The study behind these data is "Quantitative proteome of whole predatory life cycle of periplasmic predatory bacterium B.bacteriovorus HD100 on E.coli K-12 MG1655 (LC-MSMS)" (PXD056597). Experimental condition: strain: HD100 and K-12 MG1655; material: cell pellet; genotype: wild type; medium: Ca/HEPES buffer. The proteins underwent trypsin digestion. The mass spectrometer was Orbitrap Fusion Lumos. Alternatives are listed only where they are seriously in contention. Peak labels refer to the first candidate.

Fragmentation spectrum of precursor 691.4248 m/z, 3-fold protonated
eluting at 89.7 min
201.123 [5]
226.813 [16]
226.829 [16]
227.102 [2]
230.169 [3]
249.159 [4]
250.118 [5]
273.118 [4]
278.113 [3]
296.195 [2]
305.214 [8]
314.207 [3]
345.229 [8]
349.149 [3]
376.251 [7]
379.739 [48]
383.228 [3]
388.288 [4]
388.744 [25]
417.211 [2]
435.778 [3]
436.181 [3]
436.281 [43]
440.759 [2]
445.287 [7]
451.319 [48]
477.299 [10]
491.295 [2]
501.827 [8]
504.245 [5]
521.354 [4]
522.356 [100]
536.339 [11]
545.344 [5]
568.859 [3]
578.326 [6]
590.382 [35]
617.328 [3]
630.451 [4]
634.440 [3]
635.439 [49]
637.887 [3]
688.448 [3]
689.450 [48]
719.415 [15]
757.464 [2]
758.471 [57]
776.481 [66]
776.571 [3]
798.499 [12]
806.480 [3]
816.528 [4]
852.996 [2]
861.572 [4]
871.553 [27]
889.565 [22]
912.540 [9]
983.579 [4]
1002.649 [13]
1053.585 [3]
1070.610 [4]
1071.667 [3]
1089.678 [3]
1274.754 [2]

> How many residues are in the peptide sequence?
14 residues.

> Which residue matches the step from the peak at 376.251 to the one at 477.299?
The distance between the peaks is 101.048, which fits the residue mass of threonine (T), 101.048.

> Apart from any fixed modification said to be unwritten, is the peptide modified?
Yes, the peptide carries a TMTpro tag on the N-terminus and a TMTpro tag on K14.

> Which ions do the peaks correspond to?
m/z 451.319: y1
m/z 522.356: y2
m/z 635.439: y3
m/z 798.499: y4
m/z 912.540: y5
m/z 983.579: y6
m/z 1070.610: y7
m/z 376.251: b1
m/z 477.299: b2
m/z 590.382: b3
m/z 689.450: b4
m/z 776.481: b5
m/z 889.565: b6
m/z 1002.649: b7
m/z 1089.678: b8
m/z 1274.754: b10
m/z 1053.585: y7-NH3
m/z 758.471: b5-H2O
m/z 871.553: b6-H2O
m/z 1071.667: b8-H2O
m/z 861.572: a6
m/z 201.123: int. SI
m/z 250.118: int. NY-CO
m/z 273.118: int. SAN
m/z 278.113: int. NY
m/z 296.195: int. TLV-H2O
m/z 314.207: int. TLV
m/z 349.149: int. ANY
m/z 436.181: int. SANY
m/z 305.214: tag ion

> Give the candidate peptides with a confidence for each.
(+304.21)-ATLVSILSANYIAK(+304.21)
Probability correct: 0.99